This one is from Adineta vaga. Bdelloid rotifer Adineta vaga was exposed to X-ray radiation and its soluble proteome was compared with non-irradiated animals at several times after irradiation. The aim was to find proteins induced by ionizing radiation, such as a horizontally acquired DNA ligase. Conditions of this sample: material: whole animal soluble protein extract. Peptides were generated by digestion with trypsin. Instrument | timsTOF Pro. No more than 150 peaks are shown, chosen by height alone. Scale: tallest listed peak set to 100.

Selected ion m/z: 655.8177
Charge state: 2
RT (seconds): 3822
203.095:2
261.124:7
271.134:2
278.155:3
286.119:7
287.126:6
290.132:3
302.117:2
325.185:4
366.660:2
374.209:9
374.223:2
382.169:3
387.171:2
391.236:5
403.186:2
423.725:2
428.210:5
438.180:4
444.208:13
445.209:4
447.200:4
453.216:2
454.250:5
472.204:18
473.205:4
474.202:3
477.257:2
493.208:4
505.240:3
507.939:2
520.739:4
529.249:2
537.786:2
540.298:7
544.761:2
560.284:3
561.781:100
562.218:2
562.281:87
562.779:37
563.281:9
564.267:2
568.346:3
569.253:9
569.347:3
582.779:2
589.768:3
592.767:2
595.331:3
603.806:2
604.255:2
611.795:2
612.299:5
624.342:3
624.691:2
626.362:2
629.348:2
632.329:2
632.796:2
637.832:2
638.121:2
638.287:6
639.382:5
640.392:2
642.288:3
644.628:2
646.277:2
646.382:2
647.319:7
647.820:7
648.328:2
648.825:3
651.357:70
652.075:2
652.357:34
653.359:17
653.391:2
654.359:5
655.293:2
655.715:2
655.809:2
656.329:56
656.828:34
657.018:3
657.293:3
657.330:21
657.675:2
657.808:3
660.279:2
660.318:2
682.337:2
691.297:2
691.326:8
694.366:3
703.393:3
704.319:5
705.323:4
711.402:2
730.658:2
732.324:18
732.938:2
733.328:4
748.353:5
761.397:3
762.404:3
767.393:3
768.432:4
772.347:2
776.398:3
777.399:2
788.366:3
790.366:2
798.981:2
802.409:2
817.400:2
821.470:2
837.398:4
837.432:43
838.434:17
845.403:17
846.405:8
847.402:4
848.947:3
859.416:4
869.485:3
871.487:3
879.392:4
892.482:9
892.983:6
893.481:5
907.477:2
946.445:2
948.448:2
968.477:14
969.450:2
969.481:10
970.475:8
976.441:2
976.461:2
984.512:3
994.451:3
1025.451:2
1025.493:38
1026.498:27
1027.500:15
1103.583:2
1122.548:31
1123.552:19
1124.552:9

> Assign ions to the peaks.
278.16: y2 +MK; 391.24: y3 +I; 651.36: y5 +PY; 837.43: y6 +W; 968.48: y7 +M; 1025.49: y8 +G; 1122.55: y9 +P; 561.78: y9++; 612.30: y10++ +T; 474.20: b5; 660.28: b6 +W; 261.12: y2-NH3; 374.21: y3-NH3; 387.17: TPGM internal; 447.20: WPY internal; 472.20: PGMW internal; 560.28: WPYI internal; 569.25: PGMWP internal; 473.21: PGMW internal 13C; 562.28: y9++ 13C; 562.78: y9++ 13C2; 563.28: y9++ 13C3; 652.36: y5 13C; 653.36: y5 13C2; 654.36: y5 13C3; 838.43: y6 13C; 969.48: y7 13C; 970.48: y7 13C2; 1026.50: y8 13C; 1027.50: y8 13C2; 1123.55: y9 13C; 1124.55: y9 13C2

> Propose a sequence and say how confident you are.
STPGMWPYIMK - firm

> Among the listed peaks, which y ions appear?
y2, y3, y5, y6, y7, y8, y9 and y10.

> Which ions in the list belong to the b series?
b5 and b6.